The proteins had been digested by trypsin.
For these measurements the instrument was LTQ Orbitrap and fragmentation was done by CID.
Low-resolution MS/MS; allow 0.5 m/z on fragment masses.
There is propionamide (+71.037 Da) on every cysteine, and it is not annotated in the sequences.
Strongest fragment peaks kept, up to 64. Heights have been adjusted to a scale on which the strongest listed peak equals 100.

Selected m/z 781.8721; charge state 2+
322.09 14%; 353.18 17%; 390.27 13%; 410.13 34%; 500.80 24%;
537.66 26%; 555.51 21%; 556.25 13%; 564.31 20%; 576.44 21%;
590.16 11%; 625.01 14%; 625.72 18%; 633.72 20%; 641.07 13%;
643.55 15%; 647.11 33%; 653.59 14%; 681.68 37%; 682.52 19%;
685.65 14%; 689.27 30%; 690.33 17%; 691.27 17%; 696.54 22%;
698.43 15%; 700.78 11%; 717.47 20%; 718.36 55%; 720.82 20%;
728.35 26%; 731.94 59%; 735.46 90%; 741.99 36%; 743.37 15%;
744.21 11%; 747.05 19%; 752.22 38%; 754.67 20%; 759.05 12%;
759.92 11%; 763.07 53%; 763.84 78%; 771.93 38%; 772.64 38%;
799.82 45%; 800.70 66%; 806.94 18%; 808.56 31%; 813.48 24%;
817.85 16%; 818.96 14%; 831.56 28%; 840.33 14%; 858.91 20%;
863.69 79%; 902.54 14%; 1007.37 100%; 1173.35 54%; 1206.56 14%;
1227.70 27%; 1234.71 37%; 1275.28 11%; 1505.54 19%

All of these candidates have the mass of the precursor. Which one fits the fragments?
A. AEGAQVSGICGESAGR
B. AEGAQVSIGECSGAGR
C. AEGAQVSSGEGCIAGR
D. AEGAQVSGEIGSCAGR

(A)
b and y ions matched: 12 for A, 8 for B, 8 for C and 9 for D.

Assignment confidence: 90%
Interpreted peaks: [(390.27, "y4"), (576.44, "y6"), (863.69, "y8"), (1007.37, "y10"), (1234.71, "y12"), (653.59, "y13^2+"), (556.25, "b6"), (643.55, "b7"), (813.48, "b9"), (1173.35, "b12"), (902.54, "y9-H2O"), (772.64, "precursor-H2O^2+")]